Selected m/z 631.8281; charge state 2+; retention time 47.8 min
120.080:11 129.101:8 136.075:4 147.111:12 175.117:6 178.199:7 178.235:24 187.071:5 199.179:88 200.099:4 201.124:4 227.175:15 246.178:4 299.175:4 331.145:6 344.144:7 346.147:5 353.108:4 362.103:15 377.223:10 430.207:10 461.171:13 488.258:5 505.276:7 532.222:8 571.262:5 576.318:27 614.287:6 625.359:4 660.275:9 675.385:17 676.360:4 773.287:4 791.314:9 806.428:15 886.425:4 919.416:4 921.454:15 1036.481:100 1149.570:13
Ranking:
  LIDDMVAQMVK: 99%
Mods: none
Theoretical neutral mass: 1261.6410 Da
Matched intensity: 73%
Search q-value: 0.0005
Neutral mass: 1261.642 Da
Stretches of unproven order: none
Interpreted peaks: [(147.111, "y1+"), (246.178, "y2+"), (377.223, "y3+"), (505.276, "y4+"), (576.318, "y5+"), (675.385, "y6+"), (806.428, "y7+"), (921.454, "y8+"), (1036.481, "y9+"), (1149.570, "y10+"), (227.175, "b2+"), (886.425, "b8+"), (129.101, "y1-H2O+"), (488.258, "y4-NH3+"), (199.179, "a2+"), (331.145, "int AQM"), (344.144, "int IDD"), (362.103, "int DDM"), (461.171, "int DDMV")]

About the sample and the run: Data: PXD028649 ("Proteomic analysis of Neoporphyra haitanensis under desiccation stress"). Sample organism: Pyropia haitanensis. Conditions of this sample: material: thalli; treatment: desiccation to 5% relative water content. The protease used was trypsin. MS instrument: Orbitrap Fusion Lumos | fragmentation: HCD.